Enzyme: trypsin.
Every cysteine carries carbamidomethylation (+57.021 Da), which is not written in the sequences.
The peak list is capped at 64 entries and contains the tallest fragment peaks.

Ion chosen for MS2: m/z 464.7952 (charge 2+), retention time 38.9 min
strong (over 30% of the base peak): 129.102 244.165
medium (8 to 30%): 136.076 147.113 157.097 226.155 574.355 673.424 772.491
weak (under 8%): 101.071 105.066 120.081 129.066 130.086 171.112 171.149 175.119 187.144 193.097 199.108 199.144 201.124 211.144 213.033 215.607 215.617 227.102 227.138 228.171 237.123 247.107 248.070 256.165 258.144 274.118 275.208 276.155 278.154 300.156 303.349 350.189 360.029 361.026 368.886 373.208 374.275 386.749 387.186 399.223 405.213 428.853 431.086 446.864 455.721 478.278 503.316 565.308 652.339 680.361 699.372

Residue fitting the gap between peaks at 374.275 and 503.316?
A gap of 129.041 fits glutamate (E), residue mass 129.043.

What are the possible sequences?
GVVVAEVKK
Estimated confidence: almost certain
Other candidates: -

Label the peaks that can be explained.
a2 = 129.10; y1-NH3 = 130.09; y1 = 147.11; b2 = 157.10; a3 = 228.17; b3 = 256.17; y2 = 275.21; int. VAE = 300.16; y3 = 374.28; y7 2+ = 386.75; int. VVAE = 399.22; y4 = 503.32; y5 = 574.36; y6 = 673.42; y7 = 772.49

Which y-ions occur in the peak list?
y1, y2, y3, y4, y5, y6 and y7.